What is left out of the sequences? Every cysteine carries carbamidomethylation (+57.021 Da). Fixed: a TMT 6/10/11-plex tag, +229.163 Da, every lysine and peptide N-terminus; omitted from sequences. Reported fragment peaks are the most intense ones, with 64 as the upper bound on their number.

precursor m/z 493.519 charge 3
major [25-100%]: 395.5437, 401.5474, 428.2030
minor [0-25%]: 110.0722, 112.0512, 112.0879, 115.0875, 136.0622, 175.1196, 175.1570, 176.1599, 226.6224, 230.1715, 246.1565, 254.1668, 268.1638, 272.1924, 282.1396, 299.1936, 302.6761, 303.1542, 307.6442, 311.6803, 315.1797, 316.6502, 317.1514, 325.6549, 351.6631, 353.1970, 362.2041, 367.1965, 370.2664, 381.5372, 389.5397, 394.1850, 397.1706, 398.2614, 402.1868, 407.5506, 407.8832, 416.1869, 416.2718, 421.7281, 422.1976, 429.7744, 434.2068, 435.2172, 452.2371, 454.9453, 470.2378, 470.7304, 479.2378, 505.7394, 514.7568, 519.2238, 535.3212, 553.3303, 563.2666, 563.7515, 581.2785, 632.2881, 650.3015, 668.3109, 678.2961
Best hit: S(+79.97)VHS(+79.97)EHS(+79.97)AR, probability 0.99
Modifications: phosphorylation on S1, phosphorylation on S4 and phosphorylation on S7 | Chemical formula: C48[13C]4H87N17[15N]O26P3 | Calculated mass: 1477.5356 Da | Intensity explained: 24% | Cleavages seen: 4 of 8 | Source protein: Protein transport protein Sec16A (SEC16A, O15027) | Protein's organism: Homo sapiens | Measured neutral mass: 1477.535 Da | Residues whose order the peaks leave open: V2-H3, S4-S7
Fragment ions: 110.0722 -> Imm-H | 112.0879 -> Imm-R-NH3 | 175.1196 -> y1 | 226.6224 -> y4-H3PO4++ | 230.1715 -> intact tag | 246.1565 -> y2 | 268.1638 -> b3-H3PO4++ | 315.1797 -> y3-H3PO4 | 317.1514 -> b3++ | 351.6631 -> b4-H3PO4++ | 397.1706 -> b1 | 398.2614 -> b2-H3PO4 | 416.1869 -> b5-H3PO4++ | 452.2371 -> y4-H3PO4 | 535.3212 -> b3-H3PO4 | 581.2785 -> y5-H3PO4

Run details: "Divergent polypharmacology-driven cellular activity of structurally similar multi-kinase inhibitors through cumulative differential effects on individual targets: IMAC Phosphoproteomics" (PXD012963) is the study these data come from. This one is from Homo sapiens. Experimental condition: strain: NCI-H1155; material: cells; health: lung cancer cell line; dose: 1 µM; time: 3 h; extract: IMAC phosphopeptide enrichment; tmt channels: DMSO vehicle, foretinib, cabozantinib (duplicates each). MS/MS acquired on Q Exactive.